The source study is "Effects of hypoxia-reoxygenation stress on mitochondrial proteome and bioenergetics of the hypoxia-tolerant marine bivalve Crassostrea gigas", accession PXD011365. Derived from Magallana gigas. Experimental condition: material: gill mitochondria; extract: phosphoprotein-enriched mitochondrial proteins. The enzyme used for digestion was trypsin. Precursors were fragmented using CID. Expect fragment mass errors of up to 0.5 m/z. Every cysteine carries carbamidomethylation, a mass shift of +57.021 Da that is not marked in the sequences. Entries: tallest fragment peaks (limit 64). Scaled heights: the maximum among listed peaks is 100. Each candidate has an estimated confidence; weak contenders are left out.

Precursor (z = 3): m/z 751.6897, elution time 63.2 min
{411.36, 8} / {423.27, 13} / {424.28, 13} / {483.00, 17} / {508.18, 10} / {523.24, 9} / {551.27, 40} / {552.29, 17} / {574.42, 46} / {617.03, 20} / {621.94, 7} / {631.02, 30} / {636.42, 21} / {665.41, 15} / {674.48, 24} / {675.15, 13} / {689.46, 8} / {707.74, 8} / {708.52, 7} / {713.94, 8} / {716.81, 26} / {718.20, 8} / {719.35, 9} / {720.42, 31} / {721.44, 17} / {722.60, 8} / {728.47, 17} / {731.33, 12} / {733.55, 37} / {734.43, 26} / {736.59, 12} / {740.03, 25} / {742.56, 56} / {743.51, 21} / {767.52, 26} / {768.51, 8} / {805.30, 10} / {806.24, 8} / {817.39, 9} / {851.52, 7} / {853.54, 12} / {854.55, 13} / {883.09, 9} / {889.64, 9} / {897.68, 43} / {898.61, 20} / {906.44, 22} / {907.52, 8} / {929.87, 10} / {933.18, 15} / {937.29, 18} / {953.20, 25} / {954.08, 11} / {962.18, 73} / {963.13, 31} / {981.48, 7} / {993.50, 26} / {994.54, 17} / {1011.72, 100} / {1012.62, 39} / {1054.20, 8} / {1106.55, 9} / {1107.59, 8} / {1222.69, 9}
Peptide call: ACVEGGAHHLDISGEPAYIEK (0.99)
Modified residues: only the fixed ones
Theoretical neutral mass: 2252.0532 Da
Precursor mass error: -2.6 ppm
Backbone bonds with an ion: 11 of 20
Neutral mass: 2252.047 Da
Ions assigned:
{411.36, 8} = none / {423.27, 13} = none / {424.28, 13} = none / {483.00, 17} = none / {508.18, 10} = none / {523.24, 9} = none / {551.27, 40} = none / {552.29, 17} = y4 / {574.42, 46} = b11^2 / {617.03, 20} = none / {621.94, 7} = b12-H2O^2 / {631.02, 30} = b12^2 / {636.42, 21} = none / {665.41, 15} = b13-H2O^2 / {674.48, 24} = b13^2 / {675.15, 13} = none / {689.46, 8} = none / {707.74, 8} = none / {708.52, 7} = none / {713.94, 8} = none / {716.81, 26} = none / {718.20, 8} = none / {719.35, 9} = none / {720.42, 31} = y6 / {721.44, 17} = y6+i / {722.60, 8} = none / {728.47, 17} = none / {731.33, 12} = none / {733.55, 37} = none / {734.43, 26} = none / {736.59, 12} = y13^2 / {740.03, 25} = none / {742.56, 56} = none / {743.51, 21} = none / {767.52, 26} = b15^2 / {768.51, 8} = none / {805.30, 10} = none / {806.24, 8} = none / {817.39, 9} = none / {851.52, 7} = b17^2 / {853.54, 12} = none / {854.55, 13} = none / {883.09, 9} = none / {889.64, 9} = none / {897.68, 43} = y17^2 / {898.61, 20} = none / {906.44, 22} = y8 / {907.52, 8} = y8+i / {929.87, 10} = none / {933.18, 15} = b18^2 / {937.29, 18} = none / {953.20, 25} = none / {954.08, 11} = none / {962.18, 73} = y18^2 / {963.13, 31} = none / {981.48, 7} = none / {993.50, 26} = y9 / {994.54, 17} = y9+i / {1011.72, 100} = y19^2 / {1012.62, 39} = none / {1054.20, 8} = b20^2 / {1106.55, 9} = y10 / {1107.59, 8} = none / {1222.69, 9} = none